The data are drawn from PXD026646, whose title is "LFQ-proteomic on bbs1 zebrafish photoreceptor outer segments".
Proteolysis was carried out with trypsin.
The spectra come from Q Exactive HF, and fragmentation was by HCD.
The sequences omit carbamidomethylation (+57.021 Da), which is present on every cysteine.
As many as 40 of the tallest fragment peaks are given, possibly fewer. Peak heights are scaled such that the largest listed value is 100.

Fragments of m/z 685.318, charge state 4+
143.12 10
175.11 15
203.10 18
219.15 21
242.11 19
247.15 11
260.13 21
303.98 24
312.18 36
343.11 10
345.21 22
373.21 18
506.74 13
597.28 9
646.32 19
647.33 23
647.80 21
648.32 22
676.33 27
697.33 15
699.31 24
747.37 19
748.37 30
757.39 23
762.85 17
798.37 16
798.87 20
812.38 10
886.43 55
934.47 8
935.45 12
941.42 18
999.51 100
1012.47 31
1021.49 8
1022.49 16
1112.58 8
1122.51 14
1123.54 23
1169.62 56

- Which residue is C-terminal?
  That is arginine (R).

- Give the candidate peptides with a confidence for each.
  #1 RYYTDLEAMAMVTAGLCHDIDHR, 0.99

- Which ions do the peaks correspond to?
  312.18 y(2)
1122.51 y(9)
597.28 y(10)^2
647.80 y(11)^2
697.33 y(12)^2
762.85 y(13)^2
798.37 y(14)^2
699.31 b(5)
812.38 b(6)
941.42 b(7)
1012.47 b(8)
506.74 b(8)^2
798.87 y(14)^2 iso1